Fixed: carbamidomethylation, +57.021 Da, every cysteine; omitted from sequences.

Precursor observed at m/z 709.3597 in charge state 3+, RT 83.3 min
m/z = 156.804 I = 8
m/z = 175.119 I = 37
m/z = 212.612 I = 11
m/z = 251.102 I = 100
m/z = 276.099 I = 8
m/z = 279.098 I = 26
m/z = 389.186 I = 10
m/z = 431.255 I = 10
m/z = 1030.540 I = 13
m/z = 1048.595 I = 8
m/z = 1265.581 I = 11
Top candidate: DYSSLEIDRADLFGNVRR (0.60)
Peak assignments:
175.119  y1
431.255  y7^2
279.098  b2
1265.581  b11
1030.540  y9-NH3
251.102  a2

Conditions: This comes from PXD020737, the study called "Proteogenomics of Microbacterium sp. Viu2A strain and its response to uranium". The origin of the sample is Microbacterium sp. Sample conditions: strain: Viu2A. The digesting enzyme was trypsin. The data come from Q Exactive HF.